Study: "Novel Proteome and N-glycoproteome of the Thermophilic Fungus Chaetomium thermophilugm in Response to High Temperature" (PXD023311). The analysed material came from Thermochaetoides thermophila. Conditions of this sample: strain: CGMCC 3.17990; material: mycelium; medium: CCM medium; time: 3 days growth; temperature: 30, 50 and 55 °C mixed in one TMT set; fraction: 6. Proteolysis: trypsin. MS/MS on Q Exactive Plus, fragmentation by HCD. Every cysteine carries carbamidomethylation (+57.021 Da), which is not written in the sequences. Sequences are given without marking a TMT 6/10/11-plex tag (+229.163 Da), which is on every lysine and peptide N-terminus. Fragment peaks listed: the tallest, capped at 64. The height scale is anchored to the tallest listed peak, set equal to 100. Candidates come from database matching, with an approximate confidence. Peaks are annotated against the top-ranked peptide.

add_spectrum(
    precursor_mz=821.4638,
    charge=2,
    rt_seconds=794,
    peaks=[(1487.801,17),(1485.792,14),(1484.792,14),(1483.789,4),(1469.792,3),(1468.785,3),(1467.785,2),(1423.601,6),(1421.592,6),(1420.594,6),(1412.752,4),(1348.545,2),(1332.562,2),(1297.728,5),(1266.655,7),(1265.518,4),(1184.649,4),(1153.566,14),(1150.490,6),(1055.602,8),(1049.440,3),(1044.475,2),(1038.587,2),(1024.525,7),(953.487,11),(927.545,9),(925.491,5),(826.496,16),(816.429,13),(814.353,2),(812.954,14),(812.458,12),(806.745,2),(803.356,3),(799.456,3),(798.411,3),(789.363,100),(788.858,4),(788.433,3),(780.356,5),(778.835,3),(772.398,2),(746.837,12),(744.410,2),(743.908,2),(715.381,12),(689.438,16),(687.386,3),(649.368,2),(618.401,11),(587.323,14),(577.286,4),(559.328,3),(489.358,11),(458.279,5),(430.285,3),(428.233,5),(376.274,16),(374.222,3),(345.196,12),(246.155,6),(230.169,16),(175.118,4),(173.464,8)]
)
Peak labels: y1+ (376.274), y2+ (489.358), y3+ (618.401), y4+ (689.438), y5+ (826.496), y6+ (927.545), y7+ (1055.602), y8+ (1184.649), y9+ (1297.728), y9++ (649.368), b1+ (345.196), b2+ (458.279), b3+ (587.323), b4+ (715.381), b5+ (816.429), b6+ (953.487), b7+ (1024.525), b8+ (1153.566), b8++ (577.286), b9+ (1266.655), b5-H2O+ (798.411), a2+ (430.285), a3+ (559.328), a4+ (687.386), a5+ (788.433), a6+ (925.491), parent-H2O++ (812.458), parent-NH3++ (812.954), cleaved tag (230.169)
Assignment: DLEQTHAEIK
ID confidence: 99%
Explained intensity: 49%
Cleavages seen: 9 of 9
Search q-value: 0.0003
Protein: Putative GTP binding protein (CTHT_0061230, G0SF92)
Position in protein: 356-365
Protein's organism: Chaetomium thermophilum
Observed mass: 1640.913 Da